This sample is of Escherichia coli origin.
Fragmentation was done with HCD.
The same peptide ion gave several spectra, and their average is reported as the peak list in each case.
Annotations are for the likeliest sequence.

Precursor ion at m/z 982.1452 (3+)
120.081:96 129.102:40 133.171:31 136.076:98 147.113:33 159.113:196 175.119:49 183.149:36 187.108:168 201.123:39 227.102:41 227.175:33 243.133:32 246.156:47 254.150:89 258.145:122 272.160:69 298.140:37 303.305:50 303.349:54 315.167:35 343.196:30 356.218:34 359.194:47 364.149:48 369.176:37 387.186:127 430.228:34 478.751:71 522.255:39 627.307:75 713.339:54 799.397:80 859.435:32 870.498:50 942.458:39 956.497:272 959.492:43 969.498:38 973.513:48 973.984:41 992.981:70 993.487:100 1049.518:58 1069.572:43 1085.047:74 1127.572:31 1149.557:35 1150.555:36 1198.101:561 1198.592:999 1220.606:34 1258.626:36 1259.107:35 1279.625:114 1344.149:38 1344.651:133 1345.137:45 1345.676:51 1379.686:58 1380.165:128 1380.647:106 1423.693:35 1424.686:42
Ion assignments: 136.08 = immonium Y | 159.11 = a(2) | 175.12 = y(1) | 187.11 = b(2) | 246.16 = y(2) | 258.15 = b(3) | 298.14 = internal-PEA | 356.22 = internal-LLE | 359.19 = a(4) | 364.15 = internal-AEY | 369.18 = b(4)-H2O | 387.19 = b(4) | 942.46 = y(15) 2+ | 959.49 = y(8) | 992.98 = y(16) 2+ | 993.49 = y(16) 2+ M+1 | 1049.52 = y(17) 2+ | 1085.05 = y(18) 2+ | 1149.56 = y(19) 2+ | 1198.10 = y(20) 2+ | 1198.59 = y(20) 2+ M+1 | 1279.63 = y(21) 2+ | 1344.15 = y(22) 2+
Suggested sequence: SVAEYPEAITYLLEQYDRVEAEEAR (99%)
Modifications: none | Elemental formula: C130H198N32O46 | Theoretical neutral mass: 2943.4138 Da | Intensity explained: 57% | Bonds covered: 12 of 24 | Source protein: RNA polymerase sigma factor RpoD (rpoD, P00579) | Location: 133-157 | Order taken from the database: S1-V2, Y11-D17, R18-E23